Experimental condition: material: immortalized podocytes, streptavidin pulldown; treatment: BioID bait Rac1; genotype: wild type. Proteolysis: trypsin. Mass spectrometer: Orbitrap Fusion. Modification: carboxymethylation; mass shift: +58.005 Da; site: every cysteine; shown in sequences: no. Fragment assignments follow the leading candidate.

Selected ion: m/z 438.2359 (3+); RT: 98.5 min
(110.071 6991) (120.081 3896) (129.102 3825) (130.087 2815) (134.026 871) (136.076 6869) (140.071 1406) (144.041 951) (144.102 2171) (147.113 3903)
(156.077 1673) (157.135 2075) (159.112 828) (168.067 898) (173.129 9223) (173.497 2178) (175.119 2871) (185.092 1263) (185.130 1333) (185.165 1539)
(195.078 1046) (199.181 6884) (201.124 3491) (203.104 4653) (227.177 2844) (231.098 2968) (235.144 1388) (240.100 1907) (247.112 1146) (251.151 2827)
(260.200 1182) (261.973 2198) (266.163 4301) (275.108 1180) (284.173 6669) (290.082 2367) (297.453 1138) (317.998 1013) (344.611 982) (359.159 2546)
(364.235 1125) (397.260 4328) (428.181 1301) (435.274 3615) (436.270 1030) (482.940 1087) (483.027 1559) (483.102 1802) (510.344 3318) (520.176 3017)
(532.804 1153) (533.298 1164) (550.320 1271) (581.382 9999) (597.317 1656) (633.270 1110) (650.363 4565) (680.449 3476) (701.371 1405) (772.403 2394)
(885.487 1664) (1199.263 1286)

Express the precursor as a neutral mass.
Neutral mass: 1311.686 Da; formula: (m/z − 1.00728) × 3.

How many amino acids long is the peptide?
Residues: 11.

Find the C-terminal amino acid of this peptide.
Lysine (K).

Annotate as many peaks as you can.
| m/z | ion |
|---|---|
| 147.113 | y1 |
| 284.173 | y2 |
| 397.260 | y3 |
| 510.344 | y4 |
| 581.382 | y5 |
| 680.449 | y6 |
| 231.098 | b2 |
| 359.159 | b3 |
| 520.176 | b4 |
| 633.270 | b5 |
| 129.102 | y1-H2O |
| 130.087 | y1-NH3 |
| 266.163 | y2-H2O |
| 533.298 | y9-NH3(2+) |
| 597.317 | y10-H2O(2+) |
| 203.104 | a2 |
| 364.235 | int. LLH |
| 435.274 | int. ALLH |
| 110.071 | H immonium |

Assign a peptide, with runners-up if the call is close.
#1 TEQCLVALLHK (99%)

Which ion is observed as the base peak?
Assignment for m/z 581.382: y5, i.e. the last 5 residues (ALLHK), charge 1+.

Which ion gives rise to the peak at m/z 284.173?
The ion observed at m/z 284.173 is y2. It represents the last 2 residues (HK), charge 1+.